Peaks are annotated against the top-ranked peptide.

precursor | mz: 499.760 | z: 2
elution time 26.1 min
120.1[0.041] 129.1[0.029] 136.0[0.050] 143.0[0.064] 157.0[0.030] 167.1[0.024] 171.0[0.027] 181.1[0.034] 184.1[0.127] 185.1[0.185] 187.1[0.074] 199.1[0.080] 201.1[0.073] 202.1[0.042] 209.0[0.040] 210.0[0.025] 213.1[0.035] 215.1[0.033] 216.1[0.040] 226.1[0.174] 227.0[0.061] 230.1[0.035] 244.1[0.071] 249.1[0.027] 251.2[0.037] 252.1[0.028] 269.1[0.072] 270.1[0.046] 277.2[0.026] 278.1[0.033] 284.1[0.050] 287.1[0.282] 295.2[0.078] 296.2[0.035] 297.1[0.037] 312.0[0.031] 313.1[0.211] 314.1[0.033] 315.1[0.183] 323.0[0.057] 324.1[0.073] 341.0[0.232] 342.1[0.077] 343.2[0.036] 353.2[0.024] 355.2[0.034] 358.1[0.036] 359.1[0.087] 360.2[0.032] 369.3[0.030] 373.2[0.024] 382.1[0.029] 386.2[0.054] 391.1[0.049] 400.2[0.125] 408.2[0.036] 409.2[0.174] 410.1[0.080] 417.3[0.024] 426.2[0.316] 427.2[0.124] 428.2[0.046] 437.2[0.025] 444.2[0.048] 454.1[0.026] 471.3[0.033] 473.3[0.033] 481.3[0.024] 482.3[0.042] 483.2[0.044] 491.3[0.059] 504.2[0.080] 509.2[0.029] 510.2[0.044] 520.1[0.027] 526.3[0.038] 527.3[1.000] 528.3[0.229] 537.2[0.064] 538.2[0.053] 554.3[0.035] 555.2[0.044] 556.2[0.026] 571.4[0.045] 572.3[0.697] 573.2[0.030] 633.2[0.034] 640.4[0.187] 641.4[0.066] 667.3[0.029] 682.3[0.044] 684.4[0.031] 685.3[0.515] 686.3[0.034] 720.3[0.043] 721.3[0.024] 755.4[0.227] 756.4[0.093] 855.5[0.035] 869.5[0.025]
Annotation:
  185.1 y1 +R[+10.0083]
  313.1 y2 +Q
  426.2 y3 +I
  527.3 y4 +T
  640.4 y5 +I
  755.4 y6 +D
  869.5 y7 +N
  244.1 b2 +EN
  359.1 b3 +D
  167.1 y1-H2O
  295.2 y2-H2O
  408.2 y3-H2O
  409.2 y3-NH3
  509.2 y4-H2O
  510.2 y4-NH3
  226.1 b2-H2O
  341.0 b3-H2O
  454.1 b4-H2O
  555.2 b5-H2O
  216.1 a2
  427.2 y3 iso1
  528.3 y4 iso1
  641.4 y5 iso1
  756.4 y6 iso1
Suggested sequence: ENDITIQR[+10.0083]
Match probability: 99%
Other contenders: none found
PTMs: a heavy SILAC label on R8
Formula: C34[13C]6H69N9[15N]4O16
Monoisotopic mass: 997.5068 Da
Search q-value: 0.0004
From protein: Vacuolar protein sorting-associated protein 1 (VPS1, P21576)
Organism: Saccharomyces cerevisiae
Neutral mass: 997.505 Da

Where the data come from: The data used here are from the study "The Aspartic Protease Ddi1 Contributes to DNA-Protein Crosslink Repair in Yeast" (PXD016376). Sampled organism(s): Saccharomyces cerevisiae. Sample details: material: chromatin fraction. Proteins were proteolysed with trypsin. The mass spectrometer used was Orbitrap Fusion, with HCD as the fragmentation method. Fragment m/z values are accurate only to about 0.5.